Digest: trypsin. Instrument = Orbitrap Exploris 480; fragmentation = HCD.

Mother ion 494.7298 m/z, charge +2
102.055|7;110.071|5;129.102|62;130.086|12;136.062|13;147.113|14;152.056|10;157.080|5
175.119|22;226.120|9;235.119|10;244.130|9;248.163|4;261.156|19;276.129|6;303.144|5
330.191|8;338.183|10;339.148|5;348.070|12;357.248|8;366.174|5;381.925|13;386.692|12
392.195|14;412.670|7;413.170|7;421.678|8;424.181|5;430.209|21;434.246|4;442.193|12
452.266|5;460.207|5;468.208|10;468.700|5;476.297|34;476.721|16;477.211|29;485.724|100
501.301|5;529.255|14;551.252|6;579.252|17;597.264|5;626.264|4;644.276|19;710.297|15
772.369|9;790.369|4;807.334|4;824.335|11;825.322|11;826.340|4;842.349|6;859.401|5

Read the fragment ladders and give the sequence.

Converting the precursor at m/z 494.7298 (2+) to neutral mass gives 987.445 Da.

y ladder from the C-terminus, baseline water + proton = 19.018:
y1 147.113: +128.095 = K
y2 261.156: +114.043 = N
y3 392.195: +131.039 = M
y4 529.255: +137.060 = H
y5 644.276: +115.021 = D
y6 772.369: +128.093 = K
y7 859.401: +87.032 = S
What remains between the final y ion and the whole peptide (MH+)? 129.05 = E

b ladder as read from the N-terminus, with a proton (1.007) as the base:
b 460.207: +459.200 = a stretch of undetermined residues
b 597.264: +137.057 = H
b 842.349: +245.085 = perhaps M + N (order unknown)
What remains between the final b ion and the whole peptide (MH+, less water)? 128.09 = K

Spectrum assigned to ESKDHMNK (calc. 987.444 Da).

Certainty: high
Peak labels:
147.113  y1
261.156  y2
392.195  y3
529.255  y4
644.276  y5
772.369  y6
386.692  y6++
859.401  y7
430.209  y7++
460.207  b4
597.264  b5
842.349  b7
421.678  b7++
129.102  y1-H2O
130.086  y1-NH3
244.130  y2-NH3
626.264  y5-H2O
442.193  b4-H2O
579.252  b5-H2O
710.297  b6-H2O
824.335  b7-H2O
825.322  b7-NH3
412.670  b7-H2O++
413.170  b7-NH3++
102.055  a1
485.724  precursor-H2O++
110.071  immonium H